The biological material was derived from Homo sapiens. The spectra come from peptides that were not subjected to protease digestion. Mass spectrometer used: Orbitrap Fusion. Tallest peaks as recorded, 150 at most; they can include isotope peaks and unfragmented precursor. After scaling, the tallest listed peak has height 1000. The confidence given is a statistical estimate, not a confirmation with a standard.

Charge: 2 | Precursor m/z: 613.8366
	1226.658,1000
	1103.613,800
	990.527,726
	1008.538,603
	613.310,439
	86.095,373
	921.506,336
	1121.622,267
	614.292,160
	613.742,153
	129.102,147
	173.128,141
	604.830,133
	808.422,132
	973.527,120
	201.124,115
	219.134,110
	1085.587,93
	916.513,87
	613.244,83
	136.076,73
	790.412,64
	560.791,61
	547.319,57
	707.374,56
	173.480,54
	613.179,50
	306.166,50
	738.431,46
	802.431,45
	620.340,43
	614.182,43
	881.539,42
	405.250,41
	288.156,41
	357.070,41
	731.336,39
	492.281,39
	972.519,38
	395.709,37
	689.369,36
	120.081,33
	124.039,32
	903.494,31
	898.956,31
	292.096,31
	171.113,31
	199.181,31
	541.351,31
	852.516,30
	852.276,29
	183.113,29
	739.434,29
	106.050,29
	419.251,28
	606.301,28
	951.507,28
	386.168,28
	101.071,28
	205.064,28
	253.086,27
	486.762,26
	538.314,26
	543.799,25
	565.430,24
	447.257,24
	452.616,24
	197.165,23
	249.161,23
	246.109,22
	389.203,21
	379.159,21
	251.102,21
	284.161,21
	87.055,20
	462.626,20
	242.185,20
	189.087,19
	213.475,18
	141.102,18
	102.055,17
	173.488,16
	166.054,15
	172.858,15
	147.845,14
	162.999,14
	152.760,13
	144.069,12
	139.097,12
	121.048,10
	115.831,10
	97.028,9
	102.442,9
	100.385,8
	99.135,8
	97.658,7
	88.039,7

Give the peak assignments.
106.050 y1 +S
219.134 y2 +L
306.166 y3 +S
419.251 y4 +L
242.185 b2 +KI
405.250 b3 +Y
492.281 b4 +S
620.340 b5 +Q
707.374 b6 +S
808.422 b7 +T
921.506 b8 +L
1008.538 b9 +S
1121.622 b10 +L
88.039 y1-H2O
201.124 y2-H2O
288.156 y3-H2O
689.369 b6-H2O
790.412 b7-H2O
395.709 b7-H2O 2+
903.494 b8-H2O
990.527 b9-H2O
1103.613 b10-H2O
604.830 p-H2O 2+
1226.658 p
189.087 internal ST
251.102 internal YS
379.159 internal YSQ
389.203 internal STLS
86.095 Imm-L/I
101.071 Imm-Q
136.076 Imm-Y

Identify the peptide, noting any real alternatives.
KIYSQSTLSLS
Confidence: 0.99